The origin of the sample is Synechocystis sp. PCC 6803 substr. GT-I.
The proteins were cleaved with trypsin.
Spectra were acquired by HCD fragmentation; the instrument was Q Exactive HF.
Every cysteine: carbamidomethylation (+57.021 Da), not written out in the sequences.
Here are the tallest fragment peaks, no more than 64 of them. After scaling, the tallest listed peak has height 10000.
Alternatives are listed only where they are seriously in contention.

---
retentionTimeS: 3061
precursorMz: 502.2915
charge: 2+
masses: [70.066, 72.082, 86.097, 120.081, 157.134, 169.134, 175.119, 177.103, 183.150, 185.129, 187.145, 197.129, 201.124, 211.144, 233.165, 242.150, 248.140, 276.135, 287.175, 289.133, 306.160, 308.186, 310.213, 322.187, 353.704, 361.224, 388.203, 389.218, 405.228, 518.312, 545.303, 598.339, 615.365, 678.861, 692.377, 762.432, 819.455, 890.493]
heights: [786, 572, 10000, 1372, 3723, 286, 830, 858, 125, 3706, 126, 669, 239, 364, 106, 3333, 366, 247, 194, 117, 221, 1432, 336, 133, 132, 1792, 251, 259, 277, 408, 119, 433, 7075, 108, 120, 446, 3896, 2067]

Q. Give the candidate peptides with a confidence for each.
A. IAGFPLVMR
ID confidence: very strong, 99%

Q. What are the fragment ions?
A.
70.066,imm P
72.082,imm V
86.097,imm L/I
120.081,imm F
157.134,a(2)
175.119,y(1)
183.150,internal PL-CO
185.129,b(2)
211.144,internal PL
242.150,b(3)
276.135,internal AGF
289.133,y(2)-NH3
306.160,y(2)
308.186,y(5)++
310.213,internal PLV
361.224,a(4)
388.203,y(3)-NH3
389.218,b(4)
405.228,y(3)
518.312,y(4)
598.339,y(5)-NH3
615.365,y(5)
762.432,y(6)
819.455,y(7)
890.493,y(8)

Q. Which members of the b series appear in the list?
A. b2, b3 and b4.

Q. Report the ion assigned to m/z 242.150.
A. The peak at m/z 242.150 is b(3): the first 3 residues (IAG), charge 1+.